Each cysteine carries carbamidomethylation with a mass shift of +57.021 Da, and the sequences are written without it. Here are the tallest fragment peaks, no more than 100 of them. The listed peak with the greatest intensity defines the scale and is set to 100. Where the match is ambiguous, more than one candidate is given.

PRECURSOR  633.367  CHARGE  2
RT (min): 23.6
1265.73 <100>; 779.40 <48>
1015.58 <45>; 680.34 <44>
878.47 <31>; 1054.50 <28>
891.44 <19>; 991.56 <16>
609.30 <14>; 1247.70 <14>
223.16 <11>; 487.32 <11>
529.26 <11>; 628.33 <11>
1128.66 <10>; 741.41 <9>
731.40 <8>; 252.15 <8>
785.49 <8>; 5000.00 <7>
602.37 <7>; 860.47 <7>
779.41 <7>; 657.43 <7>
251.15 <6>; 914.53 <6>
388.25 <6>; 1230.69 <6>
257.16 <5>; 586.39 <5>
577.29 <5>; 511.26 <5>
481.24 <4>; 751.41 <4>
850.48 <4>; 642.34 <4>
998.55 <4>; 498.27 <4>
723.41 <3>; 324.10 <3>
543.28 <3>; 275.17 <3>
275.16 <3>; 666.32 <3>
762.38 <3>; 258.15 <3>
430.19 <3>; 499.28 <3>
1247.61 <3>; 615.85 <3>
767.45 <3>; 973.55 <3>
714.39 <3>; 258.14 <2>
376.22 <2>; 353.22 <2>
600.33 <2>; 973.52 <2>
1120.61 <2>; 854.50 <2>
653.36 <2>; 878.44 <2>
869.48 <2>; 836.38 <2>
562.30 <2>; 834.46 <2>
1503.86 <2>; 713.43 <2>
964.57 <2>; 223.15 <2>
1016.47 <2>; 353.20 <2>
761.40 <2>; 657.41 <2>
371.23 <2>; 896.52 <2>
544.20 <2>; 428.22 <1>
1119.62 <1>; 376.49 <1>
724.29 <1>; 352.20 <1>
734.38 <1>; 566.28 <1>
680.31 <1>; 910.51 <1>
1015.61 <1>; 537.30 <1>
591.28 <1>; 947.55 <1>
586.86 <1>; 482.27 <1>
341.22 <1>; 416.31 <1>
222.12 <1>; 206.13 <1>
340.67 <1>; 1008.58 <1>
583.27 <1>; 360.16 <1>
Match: HLTEQAVVLQK, high
Modified residues: none | Explained intensity: 64% | Bonds covered: 10 of 10 | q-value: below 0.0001
What each peak is: 275.17: y2; 388.25: y3; 487.32: y4; 586.39: y5; 657.43: y6; 785.49: y7; 914.53: y8; 1015.58: y9; 1128.66: y10; 251.15: b2; 352.20: b3; 481.24: b4; 609.30: b5; 680.34: b6; 340.67: b6 2+; 779.40: b7; 878.47: b8; 991.56: b9; 1119.62: b10; 257.16: y2-H2O; 258.15: y2-NH3; 371.23: y3-NH3; 896.52: y8-H2O; 998.55: y9-NH3; 591.28: b5-H2O; 761.40: b7-H2O; 762.38: b7-NH3; 860.47: b8-H2O; 973.55: b9-H2O; 223.16: a2; 751.41: a7; 850.48: a8; 1265.73: parent; 341.22: int(VLQ); 428.22: int(EQAV); 430.19: int(TEQA); 1120.61: b10 isotope
Likely co-fragmented peptide: LVYCEGELKR (2+, m/z 633.83): 376.22: b3; 602.37: y5; 731.40: y6; 891.44: y7; 1054.50: y8

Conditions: Species of origin: Adineta vaga. Experimental condition: material: whole animal soluble protein extract. The sample was digested using trypsin. Which instrument? timsTOF Pro.